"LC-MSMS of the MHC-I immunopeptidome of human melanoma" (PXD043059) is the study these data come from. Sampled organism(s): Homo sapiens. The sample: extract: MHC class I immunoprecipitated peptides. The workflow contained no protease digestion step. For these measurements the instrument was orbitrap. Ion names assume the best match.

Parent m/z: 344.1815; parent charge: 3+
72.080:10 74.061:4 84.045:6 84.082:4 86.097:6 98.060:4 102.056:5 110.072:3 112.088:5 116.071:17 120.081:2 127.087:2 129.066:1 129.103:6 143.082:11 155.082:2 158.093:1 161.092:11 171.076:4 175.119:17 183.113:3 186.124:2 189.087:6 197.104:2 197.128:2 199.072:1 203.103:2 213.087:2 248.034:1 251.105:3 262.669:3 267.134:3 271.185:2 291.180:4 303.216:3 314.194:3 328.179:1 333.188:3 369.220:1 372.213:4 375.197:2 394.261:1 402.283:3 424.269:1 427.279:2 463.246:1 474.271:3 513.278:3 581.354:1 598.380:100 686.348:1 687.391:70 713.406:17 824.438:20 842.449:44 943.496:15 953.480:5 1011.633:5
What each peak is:
74.061 imm(T)
84.045 imm(E-18)
86.097 imm(L/I)
102.056 imm(E)
112.088 imm(R-17)
127.087 int. GP-28
155.082 int. GP
158.093 y1-17
161.092 a2
171.076 b2-18
175.119 y1
189.087 b2
262.669 y4-17^2+
271.185 y4^2+
291.180 y5-17^2+
314.194 y2-17
424.269 int. GPIR
427.279 y3-17
463.246 y8-18^2+
581.354 y5-17
598.380 y5
713.406 y6
824.438 y7-18
842.449 y7
943.496 y8
Interpretation: STEDGPIRR
Certainty: high
Other possibilities: none found
Formula: C41H71N15O16 | Bond coverage: 6 of 8 | Protein's organism: Homo sapiens | Precursor neutral mass: 1029.523 Da | Order not fixed by the main ion series: P6-R8